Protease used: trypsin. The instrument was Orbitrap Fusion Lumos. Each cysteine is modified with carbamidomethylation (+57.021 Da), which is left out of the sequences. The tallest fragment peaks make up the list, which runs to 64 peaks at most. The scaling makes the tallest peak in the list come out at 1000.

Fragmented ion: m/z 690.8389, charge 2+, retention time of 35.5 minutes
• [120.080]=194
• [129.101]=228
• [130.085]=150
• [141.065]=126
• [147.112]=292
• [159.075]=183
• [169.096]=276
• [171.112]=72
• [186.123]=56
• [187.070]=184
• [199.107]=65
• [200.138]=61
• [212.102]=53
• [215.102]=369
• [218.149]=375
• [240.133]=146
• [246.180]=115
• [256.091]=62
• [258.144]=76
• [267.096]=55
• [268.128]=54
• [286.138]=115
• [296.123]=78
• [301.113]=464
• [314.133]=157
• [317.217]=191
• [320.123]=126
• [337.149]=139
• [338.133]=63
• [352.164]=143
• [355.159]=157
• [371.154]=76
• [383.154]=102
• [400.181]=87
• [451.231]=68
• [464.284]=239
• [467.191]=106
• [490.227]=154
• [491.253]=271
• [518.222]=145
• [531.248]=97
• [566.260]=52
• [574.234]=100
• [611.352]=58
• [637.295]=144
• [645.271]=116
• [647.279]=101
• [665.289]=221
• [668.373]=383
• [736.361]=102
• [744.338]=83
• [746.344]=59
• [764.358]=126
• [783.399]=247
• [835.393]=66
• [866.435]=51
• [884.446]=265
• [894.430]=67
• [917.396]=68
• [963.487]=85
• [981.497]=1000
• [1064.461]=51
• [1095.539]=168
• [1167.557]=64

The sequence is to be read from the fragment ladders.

Since the precursor at m/z 690.8389 has charge 2+, its neutral mass is 1379.663 Da.

The y series is read from the C-terminus and starts from water plus a proton (19.018):
y1 147.112: +128.094 = K
y2 218.149: +71.037 = A
y3 317.217: +99.068 = V
y4 464.284: +147.067 = F
y5 611.352: +147.068 = F
y6 668.373: +57.021 = G
y7 783.399: +115.026 = D
y8 884.446: +101.047 = T
y9 981.497: +97.051 = P
y10 1095.539: +114.042 = N
Delta mass, final y ion to intact peptide (MH+): 285.13 = a gap that could be E + R, or V + W

b series | from N-terminus | start H+ (1.007):
b2 215.102: +214.095 = a gap that could be D + V
b3 286.138: +71.036 = A
b4 400.181: +114.043 = N
b ion 917.396: +517.215 = a gap (residues unknown)
b ion 1064.461: +147.065 = F
From the last b ion to the whole peptide (MH+, less water): 298.20 = a gap (residues unknown)

Partial sequence: [214.095]ANPTDGFFVAK.

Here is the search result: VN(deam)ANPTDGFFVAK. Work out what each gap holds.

The gap of 214.095 is VN(deam), calculated 214.095.
The peptide's calculated mass is 1379.672 Da.

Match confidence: 98%
Fragment matches: 120.08 [immonium F], 129.10 [y1-H2O], 130.09 [y1-NH3], 147.11 [y1], 159.08 [internal N(deam)A-CO], 171.11 [internal VA], 187.07 [internal N(deam)A], 199.11 [internal PT], 200.14 [y2-H2O], 212.10 [internal NP], 215.10 [b2], 218.15 [y2], 258.14 [a3], 268.13 [b3-H2O], 286.14 [b3], 296.12 [internal PTD-H2O], 301.11 [internal N(deam)AN], 314.13 [internal PTD], 317.22 [y3], 320.12 [internal DGF], 352.16 [internal GFF], 371.15 [internal PTDG], 383.15 [b4-NH3], 400.18 [b4], 451.23 [internal GFFV], 464.28 [y4], 467.19 [internal DGFF], 491.25 [y9++], 518.22 [internal PTDGF], 611.35 [y5], 665.29 [internal PTDGFF], 668.37 [y6], 783.40 [y7], 866.44 [y8-H2O], 884.45 [y8], 917.40 [b9], 963.49 [y9-H2O], 981.50 [y9], 1064.46 [b10], 1095.54 [y10]